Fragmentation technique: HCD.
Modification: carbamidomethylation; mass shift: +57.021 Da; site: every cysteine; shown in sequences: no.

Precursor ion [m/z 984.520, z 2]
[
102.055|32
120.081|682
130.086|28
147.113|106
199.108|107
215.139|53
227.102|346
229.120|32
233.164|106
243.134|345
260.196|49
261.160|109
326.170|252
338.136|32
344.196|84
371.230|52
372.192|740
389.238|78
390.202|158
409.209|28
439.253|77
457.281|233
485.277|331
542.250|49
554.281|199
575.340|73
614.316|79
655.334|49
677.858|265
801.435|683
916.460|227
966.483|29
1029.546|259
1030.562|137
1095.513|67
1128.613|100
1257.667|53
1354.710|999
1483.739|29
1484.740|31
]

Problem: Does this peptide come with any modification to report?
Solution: Yes, the peptide carries cyclisation to pyroglutamate on the N-terminus.

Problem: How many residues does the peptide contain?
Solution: Residues: 17.

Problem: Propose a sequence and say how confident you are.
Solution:
- [-17.0265]-QLFLEPEVLDPESVELK (prob. 99%)

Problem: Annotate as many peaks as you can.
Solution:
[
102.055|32 immonium E
120.081|682 immonium F
130.086|28 y1-NH3+
147.113|106 y1+
199.108|107 EP-CO internal
215.139|53 LE-CO internal
227.102|346 EP internal
229.120|32 EV internal
233.164|106 LF-CO internal
243.134|345 LE internal
260.196|49 y2+
261.160|109 LF internal
326.170|252 PEV internal
338.136|32 ?
344.196|84 a3+
371.230|52 y3-H2O+
372.192|740 b3+
389.238|78 y3+
390.202|158 FLE internal
409.209|28 ?
439.253|77 PEVL internal
457.281|233 a4+
485.277|331 b4+
542.250|49 ?
554.281|199 PEVLD internal
575.340|73 y5+
614.316|79 b5+
655.334|49 PESVEL internal
677.858|265 y12++
801.435|683 y7+
916.460|227 y8+
966.483|29 ?
1029.546|259 y9+
1030.562|137 ?
1095.513|67 ?
1128.613|100 y10+
1257.667|53 y11+
1354.710|999 y12+
1483.739|29 y13+
1484.740|31 y13+ isotope
]

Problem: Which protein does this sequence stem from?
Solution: Flap endonuclease 1 (FEN1, P39748), residues 281 to 297.

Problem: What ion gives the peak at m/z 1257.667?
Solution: m/z 1257.667 = y11+; the last 11 residues (EVLDPESVELK), charge 1+.